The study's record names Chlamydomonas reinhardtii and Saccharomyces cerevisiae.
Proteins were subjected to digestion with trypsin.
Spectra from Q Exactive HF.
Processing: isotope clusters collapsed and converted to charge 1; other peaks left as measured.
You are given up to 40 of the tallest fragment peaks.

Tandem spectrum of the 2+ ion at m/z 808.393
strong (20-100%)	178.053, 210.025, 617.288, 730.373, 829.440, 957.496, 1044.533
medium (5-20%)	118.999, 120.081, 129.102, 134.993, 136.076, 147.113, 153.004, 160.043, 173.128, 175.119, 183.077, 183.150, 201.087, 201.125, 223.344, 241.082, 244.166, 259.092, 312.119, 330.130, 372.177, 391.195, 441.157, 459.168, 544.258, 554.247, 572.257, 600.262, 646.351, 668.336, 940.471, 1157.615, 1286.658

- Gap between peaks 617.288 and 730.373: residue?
  Gap: 113.085 | Match: leucine or isoleucine (L/I) | Residue mass: 113.084

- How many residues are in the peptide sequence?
  14 residues in total.

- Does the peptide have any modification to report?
  No, none.

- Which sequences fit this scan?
  EAEELSQVLPESER, firm

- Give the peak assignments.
  173.128	int LS-28
175.119	y1
183.077	b2-18
201.087	b2
201.125	int LS
241.082	int EE-18
259.092	int EE
312.119	b3-18
330.130	b3
372.177	int EEL
391.195	y3
441.157	b4-18
459.168	b4
544.258	a5
554.247	b5-18
572.257	b5
600.262	y5-17
617.288	y5
730.373	y6
829.440	y7
940.471	y8-17
957.496	y8
1044.533	y9
1157.615	y10
1286.658	y11

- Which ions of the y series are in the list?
  y1, y3, y5, y6, y7, y8, y9, y10 and y11.

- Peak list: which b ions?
  b2, b3, b4 and b5.

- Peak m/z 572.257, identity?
  The peak at m/z 572.257 belongs to b5, i.e. the first 5 residues (EAEEL), charge 1+.

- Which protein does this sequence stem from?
  Autophagy-related protein 22 (ATG22, P25568, Saccharomyces cerevisiae), residues 512 to 525.